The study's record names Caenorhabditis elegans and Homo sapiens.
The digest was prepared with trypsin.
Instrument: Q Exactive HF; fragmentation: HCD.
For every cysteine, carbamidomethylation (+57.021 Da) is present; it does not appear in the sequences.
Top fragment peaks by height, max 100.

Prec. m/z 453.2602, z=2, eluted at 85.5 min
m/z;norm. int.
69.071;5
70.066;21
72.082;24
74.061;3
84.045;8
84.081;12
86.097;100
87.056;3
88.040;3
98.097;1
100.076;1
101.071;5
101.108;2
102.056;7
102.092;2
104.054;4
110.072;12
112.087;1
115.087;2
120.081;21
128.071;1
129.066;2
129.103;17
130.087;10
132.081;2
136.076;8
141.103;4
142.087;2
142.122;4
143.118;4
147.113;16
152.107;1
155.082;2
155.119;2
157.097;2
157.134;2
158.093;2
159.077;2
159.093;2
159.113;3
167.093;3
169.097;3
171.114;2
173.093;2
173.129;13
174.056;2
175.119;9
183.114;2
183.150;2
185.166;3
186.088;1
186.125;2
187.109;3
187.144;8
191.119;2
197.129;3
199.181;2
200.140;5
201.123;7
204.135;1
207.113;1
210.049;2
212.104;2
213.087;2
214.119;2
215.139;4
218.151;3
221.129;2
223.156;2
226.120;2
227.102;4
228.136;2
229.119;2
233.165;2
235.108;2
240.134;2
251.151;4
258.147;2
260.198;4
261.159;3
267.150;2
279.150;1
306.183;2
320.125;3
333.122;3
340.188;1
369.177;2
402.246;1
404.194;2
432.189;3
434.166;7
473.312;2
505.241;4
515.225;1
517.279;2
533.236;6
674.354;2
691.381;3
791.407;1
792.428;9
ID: ITW[Dioxidation]NVIK, probability 0.75 or none of these, probability 0.25
Measured neutral mass: 904.506 Da
Ions assigned: {"y1": 147.113, "y2": 260.198, "y4": 473.312, "y5": 691.381, "y6": 792.428, "b2": 215.139, "y1-H2O": 129.103, "y1-NH3": 130.087, "y5-NH3": 674.354, "b2-H2O": 197.129, "a2": 187.144, "W[Dioxidation]NV internal": 432.189, "TW[Dioxidation]N internal": 434.166, "TW[Dioxidation]NV internal": 533.236, "Imm-V": 72.082, "Imm-T": 74.061, "Imm-K-NH3": 84.081, "Imm-L/I": 86.097, "Imm-N": 87.056, "Imm-K": 101.108, "Imm-W": 159.093}